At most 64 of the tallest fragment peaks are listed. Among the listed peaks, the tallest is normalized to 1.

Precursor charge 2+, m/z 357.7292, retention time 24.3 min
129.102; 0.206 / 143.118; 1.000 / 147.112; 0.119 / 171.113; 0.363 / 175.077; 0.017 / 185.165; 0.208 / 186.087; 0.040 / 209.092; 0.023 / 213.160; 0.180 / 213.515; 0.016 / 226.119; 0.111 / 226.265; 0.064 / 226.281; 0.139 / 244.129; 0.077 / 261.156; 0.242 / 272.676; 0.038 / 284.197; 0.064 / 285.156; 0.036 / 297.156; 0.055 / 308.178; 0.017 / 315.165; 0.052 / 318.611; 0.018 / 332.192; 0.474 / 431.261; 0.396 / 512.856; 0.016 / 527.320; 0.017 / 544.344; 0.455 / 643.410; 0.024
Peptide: AVIVANK [very high, 99%]
Formula: C32H59N9O9; Mass error: +0.4 ppm; Share of listed intensity explained: 89%; Bond coverage: 6 of 6; Order not fixed by the main ion series: none
Assigned peaks: 143.12 [a2], 332.19 [y3], 544.34 [y5], 431.26 [y4], 171.11 [b2], 261.16 [y2], 185.17 [VI-CO internal], 129.10 [y1-H2O], 213.16 [VI internal], 147.11 [y1], 244.13 [y2-NH3], 284.20 [b3], 315.17 [y3-NH3], 186.09 [AN internal], 272.68 [y5++], 285.16 [VAN internal], 643.41 [y6], 527.32 [y5-NH3]

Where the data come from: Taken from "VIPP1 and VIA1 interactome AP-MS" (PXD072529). The study's record names Synechocystis sp. PCC 6803 and Chlamydomonas reinhardtii. The sample: extract: co-immunoprecipitation eluate, in-gel trypsin digest. Digest: trypsin. Peptide fragmentation: HCD.